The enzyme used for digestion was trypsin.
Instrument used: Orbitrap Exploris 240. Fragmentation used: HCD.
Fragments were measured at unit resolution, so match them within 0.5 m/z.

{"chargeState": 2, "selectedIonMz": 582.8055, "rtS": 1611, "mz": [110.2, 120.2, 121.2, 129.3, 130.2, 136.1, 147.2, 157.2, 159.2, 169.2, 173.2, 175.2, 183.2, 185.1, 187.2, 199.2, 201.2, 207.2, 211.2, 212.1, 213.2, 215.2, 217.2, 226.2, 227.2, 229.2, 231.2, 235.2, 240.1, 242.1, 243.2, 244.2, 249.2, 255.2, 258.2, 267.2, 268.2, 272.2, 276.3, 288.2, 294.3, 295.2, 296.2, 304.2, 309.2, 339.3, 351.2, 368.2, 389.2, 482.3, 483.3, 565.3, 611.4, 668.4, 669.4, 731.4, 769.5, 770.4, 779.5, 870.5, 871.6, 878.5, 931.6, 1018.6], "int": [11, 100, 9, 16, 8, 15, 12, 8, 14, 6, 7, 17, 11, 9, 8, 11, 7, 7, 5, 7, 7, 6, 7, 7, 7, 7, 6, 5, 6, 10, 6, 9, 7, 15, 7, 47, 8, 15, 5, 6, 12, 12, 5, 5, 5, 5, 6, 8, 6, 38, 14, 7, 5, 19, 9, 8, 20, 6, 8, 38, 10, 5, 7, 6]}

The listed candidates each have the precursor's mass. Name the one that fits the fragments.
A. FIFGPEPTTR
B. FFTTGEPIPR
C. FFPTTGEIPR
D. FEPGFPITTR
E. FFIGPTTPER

Chosen: B (FFTTGEPIPR). b and y ions that find a matching peak: 3 for A, 8 for B, 4 for C, 3 for D and 5 for E.

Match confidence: almost certain, 99%
Annotated peaks:
mz,ion
267.2,a2
482.3,y4
870.5,y8
769.5,y7
668.4,y6
175.2,y1
255.2,y2-NH3
272.2,y2
483.3,y4+i
295.2,b2
871.6,y8+i
669.4,y6+i
157.2,y1-H2O
770.4,y7+i
611.4,y5